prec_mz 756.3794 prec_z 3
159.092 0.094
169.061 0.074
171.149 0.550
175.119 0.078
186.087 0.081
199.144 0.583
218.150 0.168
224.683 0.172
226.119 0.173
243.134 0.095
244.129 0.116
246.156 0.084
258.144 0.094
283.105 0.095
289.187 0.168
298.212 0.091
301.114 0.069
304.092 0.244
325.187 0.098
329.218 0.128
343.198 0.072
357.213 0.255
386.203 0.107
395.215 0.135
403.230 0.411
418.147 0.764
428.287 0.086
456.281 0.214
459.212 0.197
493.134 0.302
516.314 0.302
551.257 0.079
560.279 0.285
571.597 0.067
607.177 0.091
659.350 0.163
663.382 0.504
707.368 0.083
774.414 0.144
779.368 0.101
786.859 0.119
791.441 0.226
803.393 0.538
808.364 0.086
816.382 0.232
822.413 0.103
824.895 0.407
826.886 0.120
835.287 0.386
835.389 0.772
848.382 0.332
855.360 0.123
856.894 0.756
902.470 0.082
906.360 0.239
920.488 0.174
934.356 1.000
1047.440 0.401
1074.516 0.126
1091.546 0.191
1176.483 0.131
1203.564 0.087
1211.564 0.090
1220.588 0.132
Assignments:
* 175.12 = y1
* 459.21 = y3
* 551.26 = y8++
* 808.36 = y13++
* 856.89 = y14++
* 199.14 = b2
* 298.21 = b3
* 395.22 = y3-CH4SO
* 824.90 = y14-CH4SO++
* 848.38 = y14-NH3++
* 171.15 = a2
* 159.09 = imm W
Suggested sequence: VVVSGLPPSGSWQDLK[Carbamyl]DHM[Oxidation]R - 0.30

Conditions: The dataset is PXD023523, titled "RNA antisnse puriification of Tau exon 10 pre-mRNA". Sample: Homo sapiens. Sample details: strain: SH-SY5Y; material: cells; genotype: stably expressing Tau minigene; treatment: Tau minigene pre-mRNA probe pull-down; extract: RNA antisense purification after UV crosslinking. Proteolysis: trypsin. Fragmentation was carried out by HCD, with Q Exactive HF as the instrument.